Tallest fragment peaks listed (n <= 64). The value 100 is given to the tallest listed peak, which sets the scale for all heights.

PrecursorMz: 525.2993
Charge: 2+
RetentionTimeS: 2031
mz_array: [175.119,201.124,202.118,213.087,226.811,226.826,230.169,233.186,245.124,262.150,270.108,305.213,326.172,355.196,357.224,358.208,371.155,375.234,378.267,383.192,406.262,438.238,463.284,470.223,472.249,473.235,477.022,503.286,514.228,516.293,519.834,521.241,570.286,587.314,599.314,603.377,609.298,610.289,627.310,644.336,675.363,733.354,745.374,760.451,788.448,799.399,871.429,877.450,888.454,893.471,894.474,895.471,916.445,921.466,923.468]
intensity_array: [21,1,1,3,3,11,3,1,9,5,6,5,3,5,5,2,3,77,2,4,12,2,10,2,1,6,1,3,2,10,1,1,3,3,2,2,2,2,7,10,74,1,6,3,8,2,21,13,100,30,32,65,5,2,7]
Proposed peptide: [TMTpro]-TGPDISR (possible); alternatively [TMTpro]-TGPDLSR (unlikely)
Leucine and isoleucine cannot be told apart here.
Assignments for the leading candidate: y1 = 175.12, IS internal = 201.12, PD internal = 213.09, y2-17 = 245.12, y2 = 262.15, GPD internal = 270.11, intact tag = 305.21, PDI internal = 326.17, y3-18 = 357.22, y3-17 = 358.21, y3 = 375.23, a1 = 378.27, GPDI internal = 383.19, b1 = 406.26, b2 = 463.28, y4-18 = 472.25, y4-17 = 473.24, prec-18^2+ = 516.29, y5-17 = 570.29, y5 = 587.31, y6-17 = 627.31, y6 = 644.34, b4 = 675.36, a5 = 760.45, b5 = 788.45

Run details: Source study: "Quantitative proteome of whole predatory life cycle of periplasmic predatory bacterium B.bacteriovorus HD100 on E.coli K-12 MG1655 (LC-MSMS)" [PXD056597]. Species: Bdellovibrio bacteriovorus HD100. Protease for the digest: trypsin. Instrument for these spectra: Orbitrap Fusion Lumos.